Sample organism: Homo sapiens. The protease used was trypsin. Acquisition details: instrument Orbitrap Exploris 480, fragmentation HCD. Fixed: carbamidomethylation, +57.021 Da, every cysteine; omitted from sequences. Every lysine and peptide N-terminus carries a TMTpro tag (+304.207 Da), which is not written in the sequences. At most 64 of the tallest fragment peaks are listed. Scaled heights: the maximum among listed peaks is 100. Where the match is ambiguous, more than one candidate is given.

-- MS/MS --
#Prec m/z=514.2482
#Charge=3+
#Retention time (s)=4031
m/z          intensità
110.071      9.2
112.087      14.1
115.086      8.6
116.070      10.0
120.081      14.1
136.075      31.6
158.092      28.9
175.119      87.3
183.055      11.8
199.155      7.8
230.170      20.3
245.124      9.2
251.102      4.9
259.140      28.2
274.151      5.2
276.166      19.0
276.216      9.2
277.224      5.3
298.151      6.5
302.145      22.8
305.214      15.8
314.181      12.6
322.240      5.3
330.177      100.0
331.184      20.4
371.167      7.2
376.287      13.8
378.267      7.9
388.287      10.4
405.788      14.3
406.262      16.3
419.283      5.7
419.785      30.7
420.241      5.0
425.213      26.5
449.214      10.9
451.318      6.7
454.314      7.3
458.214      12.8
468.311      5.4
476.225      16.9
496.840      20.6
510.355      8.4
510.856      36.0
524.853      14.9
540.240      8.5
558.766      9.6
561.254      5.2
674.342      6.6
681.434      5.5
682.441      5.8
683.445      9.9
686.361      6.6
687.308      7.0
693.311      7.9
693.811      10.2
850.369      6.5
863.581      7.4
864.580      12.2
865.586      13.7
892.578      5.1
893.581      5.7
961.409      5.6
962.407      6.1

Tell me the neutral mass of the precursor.
The calculation (m/z − 1.00728) × 3 returns 1539.723 Da.

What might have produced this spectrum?
DRDYFDYSR
Confidence in the match: confident, 99%

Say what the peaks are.
y1 = 175.119, Imm-Y = 136.075, y1-NH3 = 158.092, y3 = 425.213, whole tag = 305.214, Imm-R-NH3 = 112.087, Imm-F = 120.081, b6++ = 558.766, y2-NH3 = 245.124, y4 = 540.240, y5 = 687.308, b3-NH3 = 674.342, y6 = 850.369, y8++ = 561.254, b1 = 420.241

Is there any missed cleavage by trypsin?
1 altogether: after R2.